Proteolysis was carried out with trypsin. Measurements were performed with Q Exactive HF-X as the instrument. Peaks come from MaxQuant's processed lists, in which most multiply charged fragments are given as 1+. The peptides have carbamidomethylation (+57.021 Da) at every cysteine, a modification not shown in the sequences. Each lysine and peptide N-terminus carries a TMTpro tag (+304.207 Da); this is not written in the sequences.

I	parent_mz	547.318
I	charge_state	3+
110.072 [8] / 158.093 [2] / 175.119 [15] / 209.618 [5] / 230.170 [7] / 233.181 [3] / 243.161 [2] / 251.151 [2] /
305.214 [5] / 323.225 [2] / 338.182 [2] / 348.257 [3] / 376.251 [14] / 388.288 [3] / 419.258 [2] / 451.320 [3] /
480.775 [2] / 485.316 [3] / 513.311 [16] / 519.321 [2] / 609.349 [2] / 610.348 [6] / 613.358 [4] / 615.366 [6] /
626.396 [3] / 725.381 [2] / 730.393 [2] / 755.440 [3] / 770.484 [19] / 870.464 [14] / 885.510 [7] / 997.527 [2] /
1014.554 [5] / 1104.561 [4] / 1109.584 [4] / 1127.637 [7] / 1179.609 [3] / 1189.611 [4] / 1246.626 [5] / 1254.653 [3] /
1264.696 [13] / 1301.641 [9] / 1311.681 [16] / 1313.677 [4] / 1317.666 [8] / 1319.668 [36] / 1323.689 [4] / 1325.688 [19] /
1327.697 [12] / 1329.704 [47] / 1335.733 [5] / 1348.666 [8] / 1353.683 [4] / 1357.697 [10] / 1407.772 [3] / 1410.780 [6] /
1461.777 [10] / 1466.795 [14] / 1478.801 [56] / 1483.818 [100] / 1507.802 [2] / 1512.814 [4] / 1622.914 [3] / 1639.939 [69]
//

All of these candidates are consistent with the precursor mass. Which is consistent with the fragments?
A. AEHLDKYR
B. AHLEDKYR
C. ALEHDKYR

Option B.

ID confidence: 99%
Annotated peaks: 110.072 is H immonium, 158.093 is y1-NH3, 175.119 is y1, 305.214 is intact tag, 338.182 is y2, 348.257 is a1, 376.251 is b1, 485.316 is a2, 513.311 is b2, 626.396 is b3, 755.440 is b4, 770.484 is y3, 870.464 is b5, 885.510 is y4, 997.527 is y5-NH3, 1014.554 is y5, 1127.637 is y6, 1264.696 is y7, 1639.939 is p